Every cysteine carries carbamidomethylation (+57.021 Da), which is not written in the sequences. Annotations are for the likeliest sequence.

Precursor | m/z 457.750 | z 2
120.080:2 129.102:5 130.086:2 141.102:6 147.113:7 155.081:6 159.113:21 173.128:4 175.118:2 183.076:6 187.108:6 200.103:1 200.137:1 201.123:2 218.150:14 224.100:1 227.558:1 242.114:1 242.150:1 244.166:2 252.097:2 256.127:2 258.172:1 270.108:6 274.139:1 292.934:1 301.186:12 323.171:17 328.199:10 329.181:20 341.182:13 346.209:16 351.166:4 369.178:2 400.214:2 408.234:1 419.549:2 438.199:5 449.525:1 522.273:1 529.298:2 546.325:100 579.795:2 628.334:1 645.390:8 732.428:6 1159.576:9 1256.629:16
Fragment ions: 147.11 (y1); 218.15 (y2); 346.21 (y3); 546.33 (y5); 645.39 (y6); 732.43 (y7); 183.08 (b2); 270.11 (b3); 369.18 (b4); 129.10 (y1-H2O); 130.09 (y1-NH3); 201.12 (y2-NH3); 328.20 (y3-H2O); 329.18 (y3-NH3); 529.30 (y5-NH3); 252.10 (b3-H2O); 351.17 (b4-H2O); 438.20 (b5-H2O); 155.08 (a2); 242.11 (a3); 341.18 (a4); 159.11 (internal SV-CO); 187.11 (internal SV); 200.10 (internal QA); 242.15 (internal IQ); 256.13 (internal SVS-H2O); 274.14 (internal SVS)
Best candidate: (-17.03)-QASVSIQAK
Confidence in the match: 99%
Other candidates: nothing close
Chemical formula: C39H67N11O14
Share of listed intensity explained: 76%
Bond coverage: 6 of 8
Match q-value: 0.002
Residues the ladder does not order: Q1-A2, S5-I6

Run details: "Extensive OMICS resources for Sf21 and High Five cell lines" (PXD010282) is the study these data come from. Species in the dataset: Spodoptera frugiperda and Trichoplusia ni. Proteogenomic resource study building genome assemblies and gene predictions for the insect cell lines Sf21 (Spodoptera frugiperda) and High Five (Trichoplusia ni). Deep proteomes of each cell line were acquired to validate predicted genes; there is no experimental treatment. Conditions of this sample: strain: High Five; material: cells; extract: tryptic peptides, high pH reversed-phase prefractionated; method: MaxQuant Andromeda peak list, HCD FTMS. Protease: trypsin. These are deconvoluted peaks, so an ion of higher charge, the precursor included, can appear at its 1+ m/z.